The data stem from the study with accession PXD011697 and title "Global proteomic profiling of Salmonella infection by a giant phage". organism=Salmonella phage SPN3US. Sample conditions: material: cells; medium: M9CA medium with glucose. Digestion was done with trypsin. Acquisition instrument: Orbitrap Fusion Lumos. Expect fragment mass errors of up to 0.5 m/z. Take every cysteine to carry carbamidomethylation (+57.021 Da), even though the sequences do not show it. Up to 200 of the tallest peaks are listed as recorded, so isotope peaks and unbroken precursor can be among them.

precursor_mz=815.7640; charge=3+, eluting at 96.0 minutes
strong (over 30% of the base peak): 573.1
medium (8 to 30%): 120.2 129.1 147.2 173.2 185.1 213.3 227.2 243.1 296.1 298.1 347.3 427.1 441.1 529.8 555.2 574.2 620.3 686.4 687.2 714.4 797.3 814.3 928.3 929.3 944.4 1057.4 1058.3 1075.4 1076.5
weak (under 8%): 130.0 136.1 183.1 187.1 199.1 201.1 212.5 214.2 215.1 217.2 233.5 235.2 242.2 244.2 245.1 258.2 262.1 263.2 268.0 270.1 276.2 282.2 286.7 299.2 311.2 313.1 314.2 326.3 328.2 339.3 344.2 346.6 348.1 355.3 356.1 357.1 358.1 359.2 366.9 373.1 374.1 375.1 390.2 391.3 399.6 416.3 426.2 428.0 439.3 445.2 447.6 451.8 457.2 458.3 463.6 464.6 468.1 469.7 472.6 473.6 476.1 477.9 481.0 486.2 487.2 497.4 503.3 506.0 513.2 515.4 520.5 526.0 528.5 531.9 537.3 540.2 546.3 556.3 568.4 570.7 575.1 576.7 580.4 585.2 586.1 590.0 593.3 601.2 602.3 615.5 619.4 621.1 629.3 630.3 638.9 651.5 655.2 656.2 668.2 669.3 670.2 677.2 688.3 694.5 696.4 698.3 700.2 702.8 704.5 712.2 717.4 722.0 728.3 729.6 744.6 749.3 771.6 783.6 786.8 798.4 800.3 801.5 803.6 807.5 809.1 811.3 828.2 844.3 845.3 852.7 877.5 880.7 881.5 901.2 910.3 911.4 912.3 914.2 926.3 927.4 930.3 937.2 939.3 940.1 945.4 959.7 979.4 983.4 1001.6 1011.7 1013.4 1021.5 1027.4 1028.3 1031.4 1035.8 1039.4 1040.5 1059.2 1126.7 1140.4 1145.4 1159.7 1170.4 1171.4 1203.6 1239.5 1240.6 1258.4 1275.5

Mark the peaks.
  147.2 y1 +K
  276.2 y2 +E
  347.3 y3 +A
  573.1 y5 +PE
  686.4 y6 +L
  1075.4 y9 +FNQ
  213.3 b2 +VL
  328.2 b3 +D
  457.2 b4 +E
  714.4 b6 +KE
  944.4 b8 +ET
  1057.4 b9 +L
  129.1 y1-H2O
  555.2 y5-H2O
  797.3 y7-NH3
  620.3 b11-H2O^2
  185.1 a2
  928.3 y8 or b16-H2O^2
  120.2 immonium F
  556.3 y5-H2O iso1
  574.2 y5 iso1
  687.2 y6 iso1
  798.4 y7-NH3 iso1
  945.4 b8 iso1
  1076.5 y9 iso1

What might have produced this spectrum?
VLDEKEETLLSLFNQLPEAEK (confident, 99%)

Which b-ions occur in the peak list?
b2, b3, b4, b6, b8 and b9.

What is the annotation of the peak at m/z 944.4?
The ion observed at m/z 944.4 is b8. It represents the first 8 residues (VLDEKEET), charge 1+.